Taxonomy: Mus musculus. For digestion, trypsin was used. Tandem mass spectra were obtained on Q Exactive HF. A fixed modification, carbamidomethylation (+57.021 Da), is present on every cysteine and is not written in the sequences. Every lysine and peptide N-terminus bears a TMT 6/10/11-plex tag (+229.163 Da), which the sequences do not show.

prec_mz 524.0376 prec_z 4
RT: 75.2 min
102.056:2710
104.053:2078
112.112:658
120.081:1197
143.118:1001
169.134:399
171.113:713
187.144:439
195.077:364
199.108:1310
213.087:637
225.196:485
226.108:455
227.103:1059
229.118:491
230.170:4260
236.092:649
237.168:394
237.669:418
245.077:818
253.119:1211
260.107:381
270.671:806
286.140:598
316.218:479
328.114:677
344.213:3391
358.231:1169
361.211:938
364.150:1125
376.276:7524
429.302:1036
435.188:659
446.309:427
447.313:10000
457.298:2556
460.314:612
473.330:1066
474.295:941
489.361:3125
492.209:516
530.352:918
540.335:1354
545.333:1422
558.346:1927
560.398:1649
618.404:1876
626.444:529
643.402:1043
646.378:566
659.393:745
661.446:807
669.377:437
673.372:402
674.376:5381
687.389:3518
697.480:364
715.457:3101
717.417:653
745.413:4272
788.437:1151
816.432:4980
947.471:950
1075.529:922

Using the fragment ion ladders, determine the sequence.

The precursor ion (m/z 524.0376, charge 4+) has a neutral mass of 2092.121 Da.

Beginning at water plus a proton (19.018), read the y ions from the C-terminus:
y1 376.276: +357.258 = K(+229.16)
y2 447.313: +71.037 = A
y3 560.398: +113.085 = L/I
y4 661.446: +101.048 = T
From the end of the y ladder to the whole peptide (MH+): 1431.68 = a stretch that the mass alone does not identify

b ladder, read from the N-terminal end, beginning with a proton (1.007):
b1 344.213: +343.206 = N with the terminal +229.16
b2 457.298: +113.085 = L/I
b3 558.346: +101.048 = T
b4 687.389: +129.043 = E
b5 816.432: +129.043 = E
b6 947.471: +131.039 = M
b(n) 1075.529: +128.058 = a gap (could be Q, or A + G, in either order)

Joining the ladders at b 1075.529 and y 661.446: 357.16 = a stretch that the mass alone does not identify

Partial sequence: NLTEEM[gap 128.058][gap 357.16]TLAK. Read L as L or I.

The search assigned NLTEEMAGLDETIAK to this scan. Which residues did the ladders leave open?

AG accounts for the 128.058 gap (calc. 128.059).
LDE accounts for the 357.16 gap (calc. 357.154).
Calculated mass 2092.113 Da; observed 2092.121 Da.

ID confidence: 99%
Matched peaks:
102.056 → imm. E
104.053 → imm. M
143.118 → internal-GL-CO
171.113 → internal-GL
229.118 → internal-LD
230.170 → tag ion
245.077 → internal-DE
260.107 → internal-MAG
286.140 → internal-GLD
316.218 → a1
344.213 → b1
376.276 → y1
429.302 → a2
447.313 → y2
457.298 → b2
530.352 → a3
540.335 → b3-H2O
558.346 → b3
560.398 → y3
659.393 → a4
661.446 → y4
669.377 → b4-H2O
687.389 → b4
788.437 → a5
816.432 → b5
947.471 → b6
1075.529 → b8
Probably mixed in: MIAEAIPELK [z=3] - b2 474.295, y2 489.361, b3 545.333, y3 618.404, b4 674.376, y4 715.457, b5 745.413